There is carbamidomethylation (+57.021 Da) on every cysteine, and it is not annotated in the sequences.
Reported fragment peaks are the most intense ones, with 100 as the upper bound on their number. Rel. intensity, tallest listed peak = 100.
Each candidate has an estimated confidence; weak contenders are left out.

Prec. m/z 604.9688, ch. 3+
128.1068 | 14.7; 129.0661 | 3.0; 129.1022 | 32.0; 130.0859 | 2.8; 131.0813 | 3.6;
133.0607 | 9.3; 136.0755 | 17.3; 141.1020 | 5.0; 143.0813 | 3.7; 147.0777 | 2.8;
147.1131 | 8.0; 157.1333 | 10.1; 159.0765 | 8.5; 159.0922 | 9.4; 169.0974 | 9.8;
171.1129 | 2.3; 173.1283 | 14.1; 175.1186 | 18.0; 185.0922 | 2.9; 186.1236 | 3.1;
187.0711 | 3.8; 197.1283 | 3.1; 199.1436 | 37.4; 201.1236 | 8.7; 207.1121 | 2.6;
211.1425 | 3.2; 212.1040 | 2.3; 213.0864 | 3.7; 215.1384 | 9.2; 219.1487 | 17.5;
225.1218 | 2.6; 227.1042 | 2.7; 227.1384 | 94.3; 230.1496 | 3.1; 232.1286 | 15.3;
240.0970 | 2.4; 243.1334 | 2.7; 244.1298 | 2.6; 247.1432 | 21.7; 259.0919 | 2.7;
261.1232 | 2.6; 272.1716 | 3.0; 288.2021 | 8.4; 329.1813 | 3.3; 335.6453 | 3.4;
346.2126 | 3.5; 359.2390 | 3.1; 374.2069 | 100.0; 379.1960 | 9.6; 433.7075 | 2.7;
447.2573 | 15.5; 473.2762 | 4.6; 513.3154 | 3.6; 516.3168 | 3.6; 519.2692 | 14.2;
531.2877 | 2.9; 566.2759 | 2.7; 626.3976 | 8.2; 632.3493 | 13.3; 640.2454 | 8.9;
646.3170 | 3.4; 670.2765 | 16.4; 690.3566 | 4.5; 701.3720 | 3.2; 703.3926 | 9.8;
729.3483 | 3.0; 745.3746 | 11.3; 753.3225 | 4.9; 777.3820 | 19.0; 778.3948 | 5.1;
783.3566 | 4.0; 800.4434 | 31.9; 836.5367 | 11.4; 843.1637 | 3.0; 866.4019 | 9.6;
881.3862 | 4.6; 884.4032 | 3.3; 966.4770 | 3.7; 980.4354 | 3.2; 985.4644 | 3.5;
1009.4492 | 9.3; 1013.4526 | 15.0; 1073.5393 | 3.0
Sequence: [Delta:H(2)C(2)]-AGDREDITEPAICALR (prob. 0.65)
Assignments: y7 (800.4434) | y1 (175.1186) | b6 (670.2765) | b9 (1013.4526) | y4 (519.2692) | y5 (632.3493) | y6 (703.3926) | b8-H2O (866.4019) | y2 (288.2021) | b7 (783.3566) | b6^2 (335.6453) | b8 (884.4032) | y3 (359.2390) | b8-H2O^2 (433.7075)

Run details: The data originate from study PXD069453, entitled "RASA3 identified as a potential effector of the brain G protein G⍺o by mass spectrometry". The material is from Mus musculus. Conditions of this sample: material: whole brain lysate immunoprecipitate; treatment: control IgG IP; extract: gel plug in-gel tryptic digest. Enzyme: trypsin. Data acquired on Q Exactive Plus.